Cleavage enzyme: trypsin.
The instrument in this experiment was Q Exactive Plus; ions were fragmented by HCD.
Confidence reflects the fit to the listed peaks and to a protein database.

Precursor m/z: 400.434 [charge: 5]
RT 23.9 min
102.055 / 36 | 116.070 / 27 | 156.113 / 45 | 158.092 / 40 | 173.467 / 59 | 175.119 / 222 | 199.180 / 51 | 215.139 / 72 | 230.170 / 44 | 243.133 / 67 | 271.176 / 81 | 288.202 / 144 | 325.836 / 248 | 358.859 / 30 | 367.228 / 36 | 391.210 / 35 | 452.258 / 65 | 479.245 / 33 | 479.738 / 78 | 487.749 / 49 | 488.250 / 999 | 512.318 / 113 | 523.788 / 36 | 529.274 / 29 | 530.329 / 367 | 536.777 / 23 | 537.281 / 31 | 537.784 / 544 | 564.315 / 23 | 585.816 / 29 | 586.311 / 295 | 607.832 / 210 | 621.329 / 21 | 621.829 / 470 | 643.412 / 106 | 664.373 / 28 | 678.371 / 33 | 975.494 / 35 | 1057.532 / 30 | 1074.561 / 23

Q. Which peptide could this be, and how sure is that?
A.
#1 [TMT6plex]-HAHREDVPAILELIR, 99%

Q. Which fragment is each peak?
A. [(175.12, "y1+"), (288.20, "y2+"), (530.33, "y4+"), (643.41, "y5+"), (367.23, "b1+"), (975.49, "b6+"), (488.25, "b6++"), (325.84, "b6+++"), (1074.56, "b7+"), (537.78, "b7++"), (358.86, "b7+++"), (586.31, "b8++"), (391.21, "b8+++"), (621.83, "b9++"), (678.37, "b10++"), (158.09, "y1-NH3+"), (271.18, "y2-NH3+"), (512.32, "y4-H2O+"), (479.25, "b6-H2O++"), (479.74, "b6-NH3++"), (1057.53, "b7-NH3+"), (529.27, "b7-NH3++"), (215.14, "LE-CO internal"), (243.13, "LE internal"), (102.06, "imm. E"), (230.17, "tag ion")]

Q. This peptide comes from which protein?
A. N-acetyltransferase-like protein (CTHT_0064840, G0SG30, Chaetomium thermophilum), residues 9 to 23.

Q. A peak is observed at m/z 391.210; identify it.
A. m/z 391.210: b8+++, the first 8 residues (HAHREDVP), charge 3+.